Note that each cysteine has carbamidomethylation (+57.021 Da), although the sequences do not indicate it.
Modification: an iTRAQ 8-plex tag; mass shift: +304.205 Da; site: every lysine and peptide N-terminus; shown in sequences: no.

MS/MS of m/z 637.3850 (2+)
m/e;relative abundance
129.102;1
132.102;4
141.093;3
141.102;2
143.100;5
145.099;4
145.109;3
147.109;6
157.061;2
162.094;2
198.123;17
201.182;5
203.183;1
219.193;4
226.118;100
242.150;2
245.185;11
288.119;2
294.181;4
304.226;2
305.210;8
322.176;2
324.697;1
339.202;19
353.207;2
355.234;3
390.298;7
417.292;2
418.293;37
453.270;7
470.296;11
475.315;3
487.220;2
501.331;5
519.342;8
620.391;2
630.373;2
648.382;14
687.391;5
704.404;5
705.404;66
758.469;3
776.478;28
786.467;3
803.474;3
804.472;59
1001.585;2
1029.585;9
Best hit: ITEGVPQLL
Probability correct: 0.99
Alternative assignments: -
Molecular formula: C51[13C]7H100N13[15N]O17 | Calculated mass: 1272.7596 Da | Mass error: -3.3 ppm | Cleavages seen: 7 of 8 | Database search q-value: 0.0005 | From protein: Collagen alpha-3(VI) chain (COL6A3, P12111) | Residues: 1128-1136 | Measured neutral mass: 1272.755 Da
Annotated peaks: y1 = 132.102; y2 = 245.185; y4 = 470.296; b1 = 418.293; b2 = 519.342; b3 = 648.382; b4 = 705.404; b5 = 804.472; b7 = 1029.585; y3-H2O = 355.234; y4-NH3 = 453.270; b2-H2O = 501.331; b3-H2O = 630.373; b4-H2O = 687.391; b5-H2O = 786.467; a1 = 390.298; a3 = 620.391; a5 = 776.478; a7 = 1001.585; int(PQ-CO) = 198.123; int(PQ) = 226.118; int(QL) = 242.150; int(TEG) = 288.119; int(PQL) = 339.202; whole tag = 305.210

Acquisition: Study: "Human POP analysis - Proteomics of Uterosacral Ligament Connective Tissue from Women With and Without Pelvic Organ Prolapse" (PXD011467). Sample origin: Homo sapiens. Experimental condition: material: uterosacral ligament connective tissue. The proteins underwent trypsin digestion. Source instrument: Q Exactive.